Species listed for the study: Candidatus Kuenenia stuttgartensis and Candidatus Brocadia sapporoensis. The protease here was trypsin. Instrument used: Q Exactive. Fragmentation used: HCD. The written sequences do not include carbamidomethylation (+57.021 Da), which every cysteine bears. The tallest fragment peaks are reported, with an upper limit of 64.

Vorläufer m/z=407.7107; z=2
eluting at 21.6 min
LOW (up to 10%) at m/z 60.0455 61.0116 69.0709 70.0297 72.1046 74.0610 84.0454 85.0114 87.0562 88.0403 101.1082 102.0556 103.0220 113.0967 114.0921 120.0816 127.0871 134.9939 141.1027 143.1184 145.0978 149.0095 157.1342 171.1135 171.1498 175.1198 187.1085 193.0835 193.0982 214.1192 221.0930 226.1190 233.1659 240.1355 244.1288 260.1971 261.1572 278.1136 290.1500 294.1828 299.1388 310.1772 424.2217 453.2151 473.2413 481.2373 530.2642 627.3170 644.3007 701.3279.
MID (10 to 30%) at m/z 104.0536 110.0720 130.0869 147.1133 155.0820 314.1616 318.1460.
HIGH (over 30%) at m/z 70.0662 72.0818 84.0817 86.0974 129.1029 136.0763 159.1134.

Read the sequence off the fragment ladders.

The neutral mass calculated from the precursor m/z 407.7107 and charge 2+ is 813.407 Da.

Stepping through the y ions from the C-terminus, beginning from water plus a proton (19.018):
y1 147.1133: +128.0955 = K
y2 261.1572: +114.0439 = N
y3 424.2217: +163.0645 = Y
y4 481.2373: +57.0156 = G
y5 644.3007: +163.0634 = Y
y6 701.3279: +57.0272 = G
Difference between MH+ and the last y ion: 113.09 = L/I

The match is IGYGYNK (calculated mass 813.402 Da). Telling L from I takes more than these masses.

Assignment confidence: almost certain
Ion assignments:
86.0974	immonium L/I
129.1029	y1-H2O
84.0817	immonium K-NH3
136.0763	immonium Y
147.1133	y1
130.0869	y1-NH3
261.1572	y2
87.0562	immonium N
143.1184	a2
171.1135	b2
278.1136	internal GYG
481.2373	y4
701.3279	y6
244.1288	y2-NH3
101.1082	immonium K
424.2217	y3
644.3007	y5